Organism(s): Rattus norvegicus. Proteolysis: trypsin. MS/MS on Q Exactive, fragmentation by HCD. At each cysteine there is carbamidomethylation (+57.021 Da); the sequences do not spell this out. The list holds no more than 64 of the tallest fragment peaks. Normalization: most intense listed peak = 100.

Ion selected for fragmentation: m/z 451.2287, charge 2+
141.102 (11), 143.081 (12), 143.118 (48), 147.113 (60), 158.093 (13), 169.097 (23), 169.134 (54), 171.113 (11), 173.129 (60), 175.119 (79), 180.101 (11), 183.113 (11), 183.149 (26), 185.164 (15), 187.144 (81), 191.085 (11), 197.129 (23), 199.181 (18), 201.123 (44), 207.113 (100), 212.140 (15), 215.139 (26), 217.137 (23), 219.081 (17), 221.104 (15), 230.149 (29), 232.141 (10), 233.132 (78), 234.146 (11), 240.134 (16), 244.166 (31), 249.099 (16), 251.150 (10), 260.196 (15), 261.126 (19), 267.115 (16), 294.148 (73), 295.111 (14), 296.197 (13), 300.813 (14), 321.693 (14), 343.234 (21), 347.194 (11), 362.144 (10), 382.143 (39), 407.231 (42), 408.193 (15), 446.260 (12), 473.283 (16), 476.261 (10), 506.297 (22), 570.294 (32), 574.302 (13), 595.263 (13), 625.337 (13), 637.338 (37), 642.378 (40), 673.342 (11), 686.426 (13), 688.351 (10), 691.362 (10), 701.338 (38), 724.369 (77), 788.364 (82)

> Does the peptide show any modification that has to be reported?
Yes. Modification list: oxidation on M6.

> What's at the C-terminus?
Lysine, symbol K.

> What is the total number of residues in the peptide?
Length: 7 residues.

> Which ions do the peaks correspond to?
- 788.364: y6
- 724.369: y6-CH4SO
- 294.148: y2
- 173.129: a2
- 147.113: y1
- 201.123: b2
- 407.231: y3
- 382.143: internal SMY
- 701.338: y5
- 637.338: y5-CH4SO
- 570.294: y4
- 230.149: y2-CH4SO
- 506.297: y4-CH4SO
- 343.234: y3-CH4SO
- 408.193: internal MYL
- 183.113: b2-H2O

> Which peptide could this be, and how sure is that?
- ISMYLM(ox)K (0.99)

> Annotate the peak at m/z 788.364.
The peak at m/z 788.364 is y6: the last 6 residues (SMYLMK), charge 1+.

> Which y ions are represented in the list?
y1, y2, y3, y4, y5 and y6.